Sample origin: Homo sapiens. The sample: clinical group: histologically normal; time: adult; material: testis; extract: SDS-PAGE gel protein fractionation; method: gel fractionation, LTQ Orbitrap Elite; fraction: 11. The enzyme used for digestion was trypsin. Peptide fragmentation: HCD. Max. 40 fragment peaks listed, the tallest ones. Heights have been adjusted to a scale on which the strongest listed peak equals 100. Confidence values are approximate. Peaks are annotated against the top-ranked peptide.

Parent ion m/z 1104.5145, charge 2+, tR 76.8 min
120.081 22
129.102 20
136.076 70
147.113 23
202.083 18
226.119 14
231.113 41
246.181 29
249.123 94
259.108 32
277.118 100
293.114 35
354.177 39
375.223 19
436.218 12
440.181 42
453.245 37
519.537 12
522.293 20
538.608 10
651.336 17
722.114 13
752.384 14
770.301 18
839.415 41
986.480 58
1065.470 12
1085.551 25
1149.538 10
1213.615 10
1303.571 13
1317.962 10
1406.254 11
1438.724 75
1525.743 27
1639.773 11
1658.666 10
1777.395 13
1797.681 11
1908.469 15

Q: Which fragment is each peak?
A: 147.113: y(1) +K; 246.181: y(2) +V; 375.223: y(3) +E; 522.293: y(4) +F; 651.336: y(5) +E; 752.384: y(6) +T; 839.415: y(7) +S; 986.480: y(8) +F; 1085.551: y(9) +V; 1213.615: y(10) +Q; 1438.724: y(12) +PQ; 1525.743: y(13) +S; 277.118: b(2) +[+42.0106]-AY; 440.181: b(3) +Y; 770.301: b(6) +ENS; 129.102: y(1)-H2O; 259.108: b(2)-H2O; 249.123: a(2); 202.083: internal NS; 226.119: internal PQ; 293.114: internal YE; 354.177: internal PQQ; 453.245: internal PQQV; 120.081: imm F; 136.076: imm Y

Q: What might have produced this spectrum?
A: [+42.0106]-AYYENSPQQVFSTEFEVK (0.99)

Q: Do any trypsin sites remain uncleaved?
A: Missed sites: 0.